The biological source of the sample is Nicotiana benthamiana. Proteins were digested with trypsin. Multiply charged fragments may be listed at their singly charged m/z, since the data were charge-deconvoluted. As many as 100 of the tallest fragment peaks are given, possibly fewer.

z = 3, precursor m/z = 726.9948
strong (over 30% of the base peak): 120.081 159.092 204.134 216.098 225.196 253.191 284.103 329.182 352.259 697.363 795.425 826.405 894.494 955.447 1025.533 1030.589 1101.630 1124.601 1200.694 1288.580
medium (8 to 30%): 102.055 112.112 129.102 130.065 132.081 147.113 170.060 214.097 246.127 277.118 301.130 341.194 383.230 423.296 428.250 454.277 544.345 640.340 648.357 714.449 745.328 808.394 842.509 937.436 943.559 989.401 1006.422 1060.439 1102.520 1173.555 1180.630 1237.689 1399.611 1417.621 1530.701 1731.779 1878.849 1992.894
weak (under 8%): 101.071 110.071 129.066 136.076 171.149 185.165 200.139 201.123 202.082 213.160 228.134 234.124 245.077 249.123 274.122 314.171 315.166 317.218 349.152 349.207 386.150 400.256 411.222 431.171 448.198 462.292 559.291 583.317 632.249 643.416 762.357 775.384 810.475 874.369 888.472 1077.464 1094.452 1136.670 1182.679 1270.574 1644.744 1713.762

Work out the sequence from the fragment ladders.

The precursor ion at m/z 726.9948 carries charge 3+, so its neutral mass is 2177.963 Da.

y ions in order from the C-terminus, measured from water plus a proton (19.018):
y1 147.113: +128.095 = K
y2 204.134: +57.021 = G
y3 341.194: +137.060 = H
y4 454.277: +113.083 = L/I
y5 583.317: +129.040 = E
y6 640.340: +57.023 = G
y7 697.363: +57.023 = G
y8 826.405: +129.042 = E
y9 955.447: +129.042 = E
y10 1102.520: +147.073 = F
y11 1173.555: +71.035 = A
y12 1288.580: +115.025 = D
y13 1417.621: +129.041 = E
y14 1530.701: +113.080 = L/I
y15 1644.744: +114.043 = N
y16 1731.779: +87.035 = S
y17 1878.849: +147.070 = F
y18 1992.894: +114.045 = N
Final y -> MH+: 186.08 = W

Reading from the N-terminal end, the b series starts at a proton (1.007):
b2 301.130: +300.123 = a gap that could be H + Y, or N + W
b3 448.198: +147.068 = F
b ion 762.357: +314.159 = a gap that could be K + W
b ion 1006.422: +244.065 = a gap that could be D + E
b ion 1077.464: +71.042 = A

The peptide comes out as WNFSNLEDAFEEGGELHGK, calculated mass 2177.965 Da. The steps do not tell L from I, so the letters chosen there are not shown by the ladders.

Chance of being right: 99%
Peak labels: 147.11 y1, 204.13 y2, 341.19 y3, 454.28 y4, 583.32 y5, 640.34 y6, 697.36 y7, 826.41 y8, 955.45 y9, 1102.52 y10, 1173.56 y11, 1288.58 y12, 1417.62 y13, 1530.70 y14, 1644.74 y15, 1731.78 y16, 1878.85 y17, 1992.89 y18, 301.13 b2, 448.20 b3, 762.36 b6, 1006.42 b8, 1077.46 b9, 129.10 y1-H2O, 808.39 y8-H2O, 937.44 y9-H2O, 1270.57 y12-H2O, 1399.61 y13-H2O, 1713.76 y16-H2O, 284.10 b2-NH3, 431.17 b3-NH3, 632.25 b5-NH3, 745.33 b6-NH3, 874.37 b7-NH3, 989.40 b8-NH3, 1060.44 b9-NH3, 200.14 int. NL-CO, 202.08 int. SN, 228.13 int. NL, 245.08 int. ED, 249.12 int. FE-CO, 277.12 int. FE, 315.17 int. SNL, 349.15 int. NFS, 102.06 immonium E, 110.07 immonium H, 120.08 immonium F, 159.09 immonium W